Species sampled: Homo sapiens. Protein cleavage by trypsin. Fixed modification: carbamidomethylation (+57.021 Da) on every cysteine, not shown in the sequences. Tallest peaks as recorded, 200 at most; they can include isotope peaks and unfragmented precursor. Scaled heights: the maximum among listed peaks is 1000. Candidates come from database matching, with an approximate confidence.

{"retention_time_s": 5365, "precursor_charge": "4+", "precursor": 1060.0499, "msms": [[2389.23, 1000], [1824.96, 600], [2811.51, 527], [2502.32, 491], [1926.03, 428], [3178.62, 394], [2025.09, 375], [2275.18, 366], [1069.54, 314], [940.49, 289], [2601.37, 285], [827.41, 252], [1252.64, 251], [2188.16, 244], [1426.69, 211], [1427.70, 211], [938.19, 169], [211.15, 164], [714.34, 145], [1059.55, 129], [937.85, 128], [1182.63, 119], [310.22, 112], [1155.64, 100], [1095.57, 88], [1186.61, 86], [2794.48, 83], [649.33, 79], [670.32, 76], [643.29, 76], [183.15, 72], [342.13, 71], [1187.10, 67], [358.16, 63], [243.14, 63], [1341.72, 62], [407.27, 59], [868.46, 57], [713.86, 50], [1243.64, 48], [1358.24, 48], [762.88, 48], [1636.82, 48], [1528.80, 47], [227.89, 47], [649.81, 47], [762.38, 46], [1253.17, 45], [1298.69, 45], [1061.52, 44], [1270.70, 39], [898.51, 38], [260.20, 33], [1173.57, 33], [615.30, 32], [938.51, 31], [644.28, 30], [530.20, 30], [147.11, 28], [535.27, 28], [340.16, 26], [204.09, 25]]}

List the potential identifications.
- YNHDIALLELDEPLVLNSYVTPICIADKEYTNIFLK, probability 0.99

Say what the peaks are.
147.11 is y(1), 260.20 is y(2), 407.27 is y(3), 898.51 is y(7), 1155.64 is y(9), 1270.70 is y(10), 1341.72 is y(11), 1824.96 is y(15), 1926.03 is y(16), 2025.09 is y(17), 2188.16 is y(18), 2275.18 is y(19), 2389.23 is y(20), 2502.32 is y(21), 2601.37 is y(22), 2811.51 is y(24), 937.85 is y(24)+++, 530.20 is b(4), 643.29 is b(5), 714.34 is b(6), 827.41 is b(7), 940.49 is b(8), 1069.54 is b(9), 535.27 is b(9)++, 1182.63 is b(10), 649.33 is b(11)++, 1426.69 is b(12), 713.86 is b(12)++, 762.38 is b(13)++, 1636.82 is b(14), 868.46 is b(15)++, 1252.64 is y(10)-H2O, 1186.61 is y(20)-NH3++, 2794.48 is y(24)-NH3, 183.15 is int PL-CO, 211.15 is int PL, 243.14 is int LE, 310.22 is int PLV, 340.16 is int ELD-H2O, 342.13 is int DEP, 358.16 is int ELD

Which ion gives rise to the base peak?
Ion y(20) is the peak at m/z 2389.23: the last 20 residues (NSYVTPICIADKEYTNIFLK), charge 1+.

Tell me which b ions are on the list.
b4, b5, b6, b7, b8, b9, b10, b11, b12, b13, b14 and b15.

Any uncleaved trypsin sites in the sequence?
1 altogether: after K28.

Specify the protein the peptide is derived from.
Coagulation factor IX (F9, P00740), residues 312 to 347.